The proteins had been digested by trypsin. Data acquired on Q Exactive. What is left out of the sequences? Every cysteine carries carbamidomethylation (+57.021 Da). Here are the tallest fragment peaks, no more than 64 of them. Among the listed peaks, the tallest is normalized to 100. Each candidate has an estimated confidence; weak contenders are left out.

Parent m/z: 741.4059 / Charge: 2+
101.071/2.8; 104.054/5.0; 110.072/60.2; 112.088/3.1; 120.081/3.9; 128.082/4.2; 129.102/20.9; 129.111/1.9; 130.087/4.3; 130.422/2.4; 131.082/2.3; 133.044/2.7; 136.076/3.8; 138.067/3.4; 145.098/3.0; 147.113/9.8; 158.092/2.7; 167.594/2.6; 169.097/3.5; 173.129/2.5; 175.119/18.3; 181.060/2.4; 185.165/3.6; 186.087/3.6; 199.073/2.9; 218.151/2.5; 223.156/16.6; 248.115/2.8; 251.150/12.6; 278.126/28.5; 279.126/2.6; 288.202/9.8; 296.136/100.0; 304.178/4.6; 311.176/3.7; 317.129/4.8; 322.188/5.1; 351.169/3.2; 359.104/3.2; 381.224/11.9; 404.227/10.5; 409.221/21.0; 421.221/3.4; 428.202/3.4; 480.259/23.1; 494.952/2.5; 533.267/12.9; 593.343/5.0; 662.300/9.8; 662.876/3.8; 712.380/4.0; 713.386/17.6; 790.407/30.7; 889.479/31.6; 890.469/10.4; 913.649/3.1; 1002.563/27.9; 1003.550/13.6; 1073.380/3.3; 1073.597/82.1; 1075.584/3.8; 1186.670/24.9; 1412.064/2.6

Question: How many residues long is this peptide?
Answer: 14 residues.

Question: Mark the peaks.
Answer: 175.12 (y(1) +R), 404.23 (y(4) +ATG), 533.27 (y(5) +E), 790.41 (y(7) +KE), 889.48 (y(8) +V), 1002.56 (y(9) +L), 1073.60 (y(10) +A), 1186.67 (y(11) +I), 296.14 (b(3) +SAH), 409.22 (b(4) +I), 480.26 (b(5) +A), 593.34 (b(6) +L), 158.09 (y(1)-NH3), 278.13 (b(3)-H2O), 131.08 (a(2)), 381.22 (a(4)), 223.16 (int(HI-CO)), 251.15 (int(HI)), 322.19 (int(AHI)), 110.07 (H immonium), 112.09 (R-NH3 immonium)

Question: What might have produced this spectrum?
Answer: SAHIALVKEEATGR (99%)

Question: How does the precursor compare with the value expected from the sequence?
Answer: Expected m/z 741.4072; deviation -1.7 ppm.

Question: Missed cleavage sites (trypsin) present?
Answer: 1, located after K8.

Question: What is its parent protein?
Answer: Large ribosomal subunit protein uL2m (rml2, Q7SCX7), residues 151 to 164.

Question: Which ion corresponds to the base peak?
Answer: The peak at m/z 296.136 is the ion b(3), which here means the first 3 residues (SAH), charge 1+.